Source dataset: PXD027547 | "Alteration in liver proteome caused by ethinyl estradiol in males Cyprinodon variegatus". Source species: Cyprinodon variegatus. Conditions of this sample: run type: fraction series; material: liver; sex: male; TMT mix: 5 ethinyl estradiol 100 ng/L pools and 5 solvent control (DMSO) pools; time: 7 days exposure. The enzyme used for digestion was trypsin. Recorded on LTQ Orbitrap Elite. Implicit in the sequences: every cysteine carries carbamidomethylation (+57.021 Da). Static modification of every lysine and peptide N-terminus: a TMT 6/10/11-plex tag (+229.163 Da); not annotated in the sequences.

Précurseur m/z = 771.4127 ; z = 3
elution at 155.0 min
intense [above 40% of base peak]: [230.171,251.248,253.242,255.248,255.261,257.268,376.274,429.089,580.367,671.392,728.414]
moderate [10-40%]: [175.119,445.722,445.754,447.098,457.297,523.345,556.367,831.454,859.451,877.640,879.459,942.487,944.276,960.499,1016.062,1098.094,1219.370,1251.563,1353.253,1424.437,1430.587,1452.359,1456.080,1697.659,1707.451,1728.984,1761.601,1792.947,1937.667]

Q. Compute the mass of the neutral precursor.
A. Using (m/z − 1.00728) × 3, the mass is 2311.216 Da.

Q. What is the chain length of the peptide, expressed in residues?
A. It has 18 residues.

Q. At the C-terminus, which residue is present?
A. Lysine, written K.

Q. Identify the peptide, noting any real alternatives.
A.
#1 GLGVN[+0.9840]GMTLSSLNEEGFK (very strong, 99%)

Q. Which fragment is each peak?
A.
mz,ion
728.414,b6
580.367,y3
230.171,intact tag
671.392,b5
376.274,y1
457.297,b3
942.487,b8-18
960.499,b8
859.451,b7
556.367,b4
523.345,y2
831.454,a7

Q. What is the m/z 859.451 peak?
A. At m/z 859.451 the ion is b7, which denotes the first 7 residues (GLGVNGM), charge 1+.

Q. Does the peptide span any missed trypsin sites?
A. No, none.

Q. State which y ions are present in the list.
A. y1, y2 and y3.